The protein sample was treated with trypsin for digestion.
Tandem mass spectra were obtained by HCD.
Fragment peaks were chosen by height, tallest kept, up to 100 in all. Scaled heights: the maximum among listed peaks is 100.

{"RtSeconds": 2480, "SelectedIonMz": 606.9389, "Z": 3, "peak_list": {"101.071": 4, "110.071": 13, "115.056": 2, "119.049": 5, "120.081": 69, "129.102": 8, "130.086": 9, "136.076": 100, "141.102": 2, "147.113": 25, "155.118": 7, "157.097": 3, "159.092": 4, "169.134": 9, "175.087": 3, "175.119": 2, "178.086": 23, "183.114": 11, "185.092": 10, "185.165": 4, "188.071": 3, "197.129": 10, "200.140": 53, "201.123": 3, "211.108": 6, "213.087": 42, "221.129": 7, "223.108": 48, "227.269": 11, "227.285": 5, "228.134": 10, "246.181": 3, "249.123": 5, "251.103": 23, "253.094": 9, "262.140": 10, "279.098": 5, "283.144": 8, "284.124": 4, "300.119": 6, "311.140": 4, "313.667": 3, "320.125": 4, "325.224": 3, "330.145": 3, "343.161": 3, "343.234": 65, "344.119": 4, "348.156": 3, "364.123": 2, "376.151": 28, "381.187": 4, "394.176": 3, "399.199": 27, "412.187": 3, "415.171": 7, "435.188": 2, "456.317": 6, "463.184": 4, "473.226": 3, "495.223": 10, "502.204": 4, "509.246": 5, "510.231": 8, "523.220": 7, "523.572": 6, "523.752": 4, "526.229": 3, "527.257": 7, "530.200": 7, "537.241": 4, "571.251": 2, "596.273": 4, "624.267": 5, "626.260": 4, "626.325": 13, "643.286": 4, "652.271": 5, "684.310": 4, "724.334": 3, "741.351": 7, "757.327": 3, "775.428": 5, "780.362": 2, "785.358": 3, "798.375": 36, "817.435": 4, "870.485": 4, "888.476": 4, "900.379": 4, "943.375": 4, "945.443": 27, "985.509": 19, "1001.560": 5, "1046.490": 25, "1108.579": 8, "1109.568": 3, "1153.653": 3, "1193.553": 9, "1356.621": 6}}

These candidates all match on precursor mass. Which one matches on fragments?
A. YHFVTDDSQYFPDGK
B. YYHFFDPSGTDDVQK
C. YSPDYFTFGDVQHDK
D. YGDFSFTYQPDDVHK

Answer C: YSPDYFTFGDVQHDK.

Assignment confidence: firm
Fragment ions:
mz,ion
101.071,Q immonium
110.071,H immonium
120.081,F immonium
129.102,y1-H2O
130.086,y1-NH3
136.076,Y immonium
147.113,y1
157.097,internal-SP-CO
185.092,internal-SP
200.140,internal-VQ-CO
213.087,internal-PD
221.129,internal-FT-CO
223.108,a2
228.134,internal-VQ
249.123,internal-FT
251.103,b2
253.094,internal-HD
262.140,y2
279.098,internal-DY
283.144,internal-YF-CO
300.119,internal-SPD
311.140,internal-YF
313.667,y5++
320.125,internal-FGD
330.145,b3-H2O
343.161,internal-DVQ
348.156,b3
376.151,internal-PDY
381.187,y3-H2O
394.176,internal-YFT-H2O
399.199,y3
412.187,internal-YFT
435.188,a4
463.184,b4
473.226,y8++
509.246,y4-H2O
510.231,y4-NH3
523.220,internal-PDYF
523.572,y13+++
523.752,y9++
527.257,y4
624.267,internal-PDYFT
626.325,y5
741.351,y6
780.362,y7-H2O
798.375,y7
945.443,y8
1046.490,y9
1193.553,y10
1356.621,y11